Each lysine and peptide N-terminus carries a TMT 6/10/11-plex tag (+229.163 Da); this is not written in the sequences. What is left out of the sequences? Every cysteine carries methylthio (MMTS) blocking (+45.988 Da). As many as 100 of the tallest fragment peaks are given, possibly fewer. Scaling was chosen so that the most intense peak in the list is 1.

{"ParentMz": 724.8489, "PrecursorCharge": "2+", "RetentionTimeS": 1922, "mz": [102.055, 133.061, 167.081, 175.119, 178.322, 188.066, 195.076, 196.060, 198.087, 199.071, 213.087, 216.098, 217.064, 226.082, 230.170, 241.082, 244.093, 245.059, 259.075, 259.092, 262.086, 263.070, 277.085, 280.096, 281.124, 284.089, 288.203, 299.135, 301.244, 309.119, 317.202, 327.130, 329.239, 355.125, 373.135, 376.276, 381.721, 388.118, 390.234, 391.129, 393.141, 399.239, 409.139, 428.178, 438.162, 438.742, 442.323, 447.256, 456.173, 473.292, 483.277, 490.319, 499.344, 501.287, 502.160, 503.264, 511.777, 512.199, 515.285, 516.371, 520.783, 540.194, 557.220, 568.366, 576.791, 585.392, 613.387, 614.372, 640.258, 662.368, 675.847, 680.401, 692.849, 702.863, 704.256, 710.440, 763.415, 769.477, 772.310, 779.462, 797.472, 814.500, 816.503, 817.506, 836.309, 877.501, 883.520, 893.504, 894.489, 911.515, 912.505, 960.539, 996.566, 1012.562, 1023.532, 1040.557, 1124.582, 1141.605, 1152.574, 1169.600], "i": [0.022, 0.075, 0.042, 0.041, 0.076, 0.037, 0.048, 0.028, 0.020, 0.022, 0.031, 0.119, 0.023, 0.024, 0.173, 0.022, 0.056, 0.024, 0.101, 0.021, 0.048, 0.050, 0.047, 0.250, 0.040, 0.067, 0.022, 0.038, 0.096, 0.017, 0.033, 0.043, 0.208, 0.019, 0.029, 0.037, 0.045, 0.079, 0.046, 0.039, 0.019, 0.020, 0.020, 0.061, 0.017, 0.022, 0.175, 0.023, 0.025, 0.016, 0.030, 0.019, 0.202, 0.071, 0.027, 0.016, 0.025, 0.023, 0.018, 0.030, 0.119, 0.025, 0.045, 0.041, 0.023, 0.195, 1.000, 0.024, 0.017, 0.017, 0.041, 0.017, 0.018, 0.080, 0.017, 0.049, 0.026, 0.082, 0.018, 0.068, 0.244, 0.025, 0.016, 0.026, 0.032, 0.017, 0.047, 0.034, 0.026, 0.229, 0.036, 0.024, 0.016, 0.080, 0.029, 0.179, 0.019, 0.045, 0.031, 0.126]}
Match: VLGNPSNEEM[+15.9949]N [confident]
Molecular formula: C56[13C]4H98N15[15N]O23S
Calculated mass: 1447.6816 Da
Mass error: +1.1 ppm
Share of listed intensity explained: 72%
Backbone bonds with an ion: 10 of 10
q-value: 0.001
Protein match: Myosin light chain 1/3, skeletal muscle isoform (Myl1, P05977)
Location: 88-98
Protein's organism: Mus musculus
Peptide ends: one end was not made by the enzyme
Order not fixed by the main ion series: none
Peak labels:
* 613.39 = b4
* 280.10 = y2
* 797.47 = b6
* 911.52 = b7
* 329.24 = b1
* 499.34 = b3
* 585.39 = a4
* 1040.56 = b8
* 442.32 = b2
* 230.17 = cleaved tag
* 1169.60 = b9
* 216.10 = y2-CH4SO
* 259.08 = int. EM[+15.9949]-H2O
* 301.24 = a1
* 769.48 = a6
* 1012.56 = a8
* 133.06 = y1
* 779.46 = b6-H2O
* 428.18 = int. PSNE
* 244.09 = int. NE
* 263.07 = y2-NH3
* 710.44 = b5
* 262.09 = y2-H2O
* 277.09 = int. EM[+15.9949]
* 883.52 = a7
* 557.22 = int. PSNEE
* 1141.61 = a9
* 281.12 = int. NPS-H2O
* 391.13 = y3-H2O
* 299.14 = int. NPS
* 893.50 = b7-H2O
* 836.31 = y7
* 1152.57 = b9-NH3
* 1023.53 = b8-NH3
* 373.14 = int. NEE
* 894.49 = b7-NH3
* 226.08 = int. NE-H2O
* 241.08 = int. EE-H2O
* 102.06 = immonium E
* 259.09 = int. EE
* 409.14 = y3
* 355.13 = int. NEE-H2O
* 772.31 = y7-CH4SO
* 692.85 = precursor-CH4SO 2+
* 704.26 = int. PSNEEM[+15.9949]

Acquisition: The analysed material came from Mus musculus. Sample details: strain: C57BL/6J; material: quadriceps muscle; extract: TiO2 phosphopeptide enrichment (acetyl-lysine flow-through); sex: male; mixed groups: young, aged, aged + Corylin, pooled reference. Proteins were cut into peptides with trypsin. The experiment used Orbitrap Fusion Lumos as its mass spectrometer.